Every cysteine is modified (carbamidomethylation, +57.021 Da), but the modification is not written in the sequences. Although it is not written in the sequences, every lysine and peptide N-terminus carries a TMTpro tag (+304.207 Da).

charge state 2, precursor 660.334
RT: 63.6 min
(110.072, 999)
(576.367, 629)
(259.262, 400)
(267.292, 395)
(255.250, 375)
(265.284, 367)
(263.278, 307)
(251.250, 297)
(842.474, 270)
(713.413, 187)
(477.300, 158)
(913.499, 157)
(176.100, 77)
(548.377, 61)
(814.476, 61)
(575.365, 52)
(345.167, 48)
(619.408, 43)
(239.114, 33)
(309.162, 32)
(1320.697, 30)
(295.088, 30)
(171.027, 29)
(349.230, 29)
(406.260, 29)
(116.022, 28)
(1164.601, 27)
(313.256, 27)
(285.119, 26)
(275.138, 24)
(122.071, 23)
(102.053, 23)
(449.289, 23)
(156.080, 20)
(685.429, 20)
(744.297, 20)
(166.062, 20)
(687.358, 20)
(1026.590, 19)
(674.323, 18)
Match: TAVHEALCD (0.99)
Monoisotopic mass: 1318.6512 Da
Bonds covered: 7 of 8
Specificity: one end was not made by the enzyme
Residues the ladder does not order: C8-D9
Assigned peaks: 744.297 = y6 | 406.260 = b1 | 477.300 = b2 | 576.367 = b3 | 713.413 = b4 | 842.474 = b5 | 913.499 = b6 | 1026.590 = b7 | 548.377 = a3 | 685.429 = a4 | 814.476 = a5 | 110.072 = Imm-H

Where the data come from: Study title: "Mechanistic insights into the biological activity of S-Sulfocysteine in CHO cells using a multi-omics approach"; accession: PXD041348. Sampled organism(s): Cricetulus griseus. Sample details: run type: fraction series; strain: CHO-K1 GS; material: cells; extract: tryptic peptides, high pH reversed-phase fraction; fraction: fraction 1. Enzymatic digestion was performed using trypsin. The instrument in this experiment was timsTOF Pro.